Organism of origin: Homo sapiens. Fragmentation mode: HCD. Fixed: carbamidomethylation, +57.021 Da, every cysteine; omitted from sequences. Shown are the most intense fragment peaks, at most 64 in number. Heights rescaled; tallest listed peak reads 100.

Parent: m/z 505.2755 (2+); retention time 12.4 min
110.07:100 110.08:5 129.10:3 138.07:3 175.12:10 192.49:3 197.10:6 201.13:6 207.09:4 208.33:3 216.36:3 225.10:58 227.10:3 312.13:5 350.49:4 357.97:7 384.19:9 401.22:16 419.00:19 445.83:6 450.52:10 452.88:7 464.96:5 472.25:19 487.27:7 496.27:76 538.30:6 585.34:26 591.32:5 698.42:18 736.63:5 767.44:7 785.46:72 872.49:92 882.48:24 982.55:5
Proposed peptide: HSSILAPER
Certainty: high, 99%
Modified residues: none; Molecular formula: C43H72N14O14; Theoretical neutral mass: 1008.5352 Da; Mass error: +1.2 ppm; Matched intensity: 81%; Protein match: Uncharacterized protein C3orf62 (C3orf62, Q6ZUJ4); Organism: Homo sapiens; Residues whose order the peaks leave open: P7-E8
Peak assignments:
- 110.07: H immonium
- 175.12: y1
- 197.10: a2
- 201.13: int(SI)
- 207.09: b2-18
- 225.10: b2
- 227.10: int(PE)
- 312.13: b3
- 384.19: y3-17
- 401.22: y3
- 472.25: y4
- 496.27: precursor-18(2+)
- 538.30: b5
- 585.34: y5
- 591.32: b6-18
- 698.42: y6
- 767.44: y7-18
- 785.46: y7
- 872.49: y8